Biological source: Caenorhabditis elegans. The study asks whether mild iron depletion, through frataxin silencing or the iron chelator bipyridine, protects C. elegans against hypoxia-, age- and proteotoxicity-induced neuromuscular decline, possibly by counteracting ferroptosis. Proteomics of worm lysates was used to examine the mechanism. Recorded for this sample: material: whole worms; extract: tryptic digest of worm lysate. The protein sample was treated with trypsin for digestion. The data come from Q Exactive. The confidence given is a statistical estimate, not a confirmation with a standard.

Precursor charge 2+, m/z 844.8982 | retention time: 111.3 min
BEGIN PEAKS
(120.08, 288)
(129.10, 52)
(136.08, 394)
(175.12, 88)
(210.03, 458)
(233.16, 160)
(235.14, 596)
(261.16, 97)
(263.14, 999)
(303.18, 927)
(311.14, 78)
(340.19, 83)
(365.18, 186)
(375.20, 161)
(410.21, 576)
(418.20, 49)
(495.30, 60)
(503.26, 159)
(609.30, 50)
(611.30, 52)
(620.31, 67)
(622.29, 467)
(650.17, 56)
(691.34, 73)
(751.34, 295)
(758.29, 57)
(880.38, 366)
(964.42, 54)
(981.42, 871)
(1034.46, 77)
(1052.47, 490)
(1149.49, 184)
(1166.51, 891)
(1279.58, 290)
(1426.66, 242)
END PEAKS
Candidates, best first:
1) VYFLNATEEGFDQR 99%
PTMs: none | Formula: C76H109N19O25 | Error: -1.4 ppm | Intensity explained: 87% | Bond coverage: 11 of 13 | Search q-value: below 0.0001 | Precursor neutral mass: 1687.782 Da
Identified fragments: 120.08 immonium F | 136.08 immonium Y | 175.12 y1 | 233.16 int. FL-28 | 235.14 a2 | 261.16 int. FL | 263.14 b2 | 303.18 y2 | 311.14 int. YF | 375.20 int. FLN | 410.21 b3 | 418.20 y3 | 622.29 y5 | 691.34 b6-17 | 751.34 y6 | 880.38 y7 | 981.42 y8 | 1034.46 y9-18 | 1052.47 y9 | 1149.49 y10-17 | 1166.51 y10 | 1279.58 y11 | 1426.66 y12